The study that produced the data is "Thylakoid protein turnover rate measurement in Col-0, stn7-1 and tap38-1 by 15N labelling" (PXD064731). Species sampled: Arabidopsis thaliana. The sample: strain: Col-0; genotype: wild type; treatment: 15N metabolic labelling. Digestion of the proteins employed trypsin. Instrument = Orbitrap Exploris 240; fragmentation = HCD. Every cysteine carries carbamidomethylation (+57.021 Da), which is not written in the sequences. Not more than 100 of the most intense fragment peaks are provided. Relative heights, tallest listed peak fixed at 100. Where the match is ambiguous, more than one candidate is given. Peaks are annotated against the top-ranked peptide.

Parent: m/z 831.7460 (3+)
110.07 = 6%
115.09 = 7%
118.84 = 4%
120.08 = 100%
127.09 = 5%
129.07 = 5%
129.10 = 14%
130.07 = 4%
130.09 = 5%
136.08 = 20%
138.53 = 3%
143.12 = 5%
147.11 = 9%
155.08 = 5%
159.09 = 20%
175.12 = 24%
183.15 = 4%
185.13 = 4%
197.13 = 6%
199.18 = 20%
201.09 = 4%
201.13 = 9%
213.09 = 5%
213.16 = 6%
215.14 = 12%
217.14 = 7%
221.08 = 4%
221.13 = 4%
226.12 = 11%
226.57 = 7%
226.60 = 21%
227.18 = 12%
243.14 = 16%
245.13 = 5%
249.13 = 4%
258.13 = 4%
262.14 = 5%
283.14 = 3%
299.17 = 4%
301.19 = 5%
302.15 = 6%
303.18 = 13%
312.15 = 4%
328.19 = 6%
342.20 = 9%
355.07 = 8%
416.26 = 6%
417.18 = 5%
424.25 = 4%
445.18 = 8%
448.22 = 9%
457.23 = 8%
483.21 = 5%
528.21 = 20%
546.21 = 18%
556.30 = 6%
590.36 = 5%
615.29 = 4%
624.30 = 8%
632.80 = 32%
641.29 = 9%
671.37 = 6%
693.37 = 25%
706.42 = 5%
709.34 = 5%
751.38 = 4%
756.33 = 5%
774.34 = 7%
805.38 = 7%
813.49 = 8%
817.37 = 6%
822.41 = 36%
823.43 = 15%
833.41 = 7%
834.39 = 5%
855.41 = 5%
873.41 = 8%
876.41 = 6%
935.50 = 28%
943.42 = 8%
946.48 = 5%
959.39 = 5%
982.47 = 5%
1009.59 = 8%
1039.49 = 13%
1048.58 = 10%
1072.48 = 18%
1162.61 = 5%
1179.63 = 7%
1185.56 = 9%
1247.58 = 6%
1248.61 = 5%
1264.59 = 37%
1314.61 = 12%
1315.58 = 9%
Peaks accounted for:
m/z 136.08: imm. Y
m/z 175.12: y1
m/z 199.18: a2
m/z 227.18: b2
m/z 303.18: y2
m/z 416.26: y3
m/z 556.30: b5
m/z 693.37: y5
m/z 805.38: y6-NH3
m/z 822.41: y6
m/z 935.50: y7
m/z 943.42: b8
m/z 1048.58: y8
m/z 1072.48: b9
m/z 1162.61: y9-NH3
m/z 1179.63: y9
m/z 1185.56: b10
m/z 1314.61: b11
Matches: {"LIAEEEEEEIEMLLENYLQR": 0.99}
PTMs: none | Elemental formula: C108H173N25O40S | Explained intensity: 28% | Backbone bonds with an ion: 13 of 19 | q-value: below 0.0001 | Measured neutral mass: 2492.216 Da